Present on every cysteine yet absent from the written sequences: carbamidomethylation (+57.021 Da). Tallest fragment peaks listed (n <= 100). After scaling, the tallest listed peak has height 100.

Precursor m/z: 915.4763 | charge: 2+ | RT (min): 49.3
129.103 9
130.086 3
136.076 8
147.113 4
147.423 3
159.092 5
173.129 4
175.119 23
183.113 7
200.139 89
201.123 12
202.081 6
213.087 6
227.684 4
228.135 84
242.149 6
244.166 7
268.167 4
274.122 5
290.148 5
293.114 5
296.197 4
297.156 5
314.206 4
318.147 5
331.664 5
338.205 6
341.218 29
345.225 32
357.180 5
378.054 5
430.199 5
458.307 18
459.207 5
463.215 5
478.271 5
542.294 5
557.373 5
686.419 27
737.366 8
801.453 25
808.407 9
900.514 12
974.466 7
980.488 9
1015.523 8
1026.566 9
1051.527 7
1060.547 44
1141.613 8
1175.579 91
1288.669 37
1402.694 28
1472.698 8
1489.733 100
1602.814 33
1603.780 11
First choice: NIISNLDCVN[Deamidated]EVIGIR (confident, 99%)
Mods: deamidation on N10
Elemental formula: C77H132N22O27S
Calculated mass: 1828.9353 Da
Share of listed intensity explained: 78%
Observed mass: 1828.938 Da
Stretches of unproven order: N1-I2, G14-I15
Fragment annotation: [(1489.733, "y13"), (1175.579, "y10"), (200.139, "a2"), (228.135, "b2"), (1060.547, "y9"), (1288.669, "y11"), (1602.814, "y14"), (345.225, "y3"), (341.218, "b3"), (1402.694, "y12"), (686.419, "y6"), (801.453, "y7"), (175.119, "y1"), (458.307, "y4"), (201.123, "int IS"), (900.514, "y8"), (1472.698, "y13-NH3"), (183.113, "int IS-H2O"), (202.081, "int SN"), (557.373, "y5"), (542.294, "b5"), (173.129, "int IS-CO"), (296.197, "int IIS-H2O"), (314.206, "int IIS")]

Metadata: The analysed material came from Homo sapiens. Sample conditions: run type: fraction series; strain: Hep3B; material: cells; health: hepatocellular carcinoma; method: Q Exactive, data-dependent LC-MS/MS; fraction: fraction 8. Tandem mass spectra were obtained by HCD.